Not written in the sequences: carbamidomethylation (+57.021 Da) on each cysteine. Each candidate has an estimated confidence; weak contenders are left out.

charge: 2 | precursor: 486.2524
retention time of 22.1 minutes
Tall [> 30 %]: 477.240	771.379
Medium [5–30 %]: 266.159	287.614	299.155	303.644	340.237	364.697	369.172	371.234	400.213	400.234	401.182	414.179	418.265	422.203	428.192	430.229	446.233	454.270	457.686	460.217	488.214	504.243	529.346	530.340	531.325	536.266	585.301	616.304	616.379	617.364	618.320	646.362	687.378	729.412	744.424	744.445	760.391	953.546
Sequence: SIWSDVKH - probable, 90%
Mods: none
Molecular formula: C44H66N12O13
Cleavages seen: 2 of 7
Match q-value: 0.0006
Protein: Cytochrome c1 (BruAb1_1530, Q57BX6)
Protein's organism: Brucella abortus
Order not fixed by the main ion series: S1-I2, S4-H8
Ion assignments: 266.16 is y2-H2O | 430.23 is internal-SDVK | 477.24 is prec-H2O^2 | 488.21 is internal-WSDV | 585.30 is y5 | 771.38 is y6

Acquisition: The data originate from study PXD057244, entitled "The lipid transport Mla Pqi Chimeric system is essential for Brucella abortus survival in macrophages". The sample derives from Brucella abortus. Conditions of this sample: material: cell lysate; extract: Strep-tag affinity pull-down of MpcA (MagStrep XT beads). The peptides result from digestion with trypsin. Tandem mass spectra were obtained on timsTOF Pro.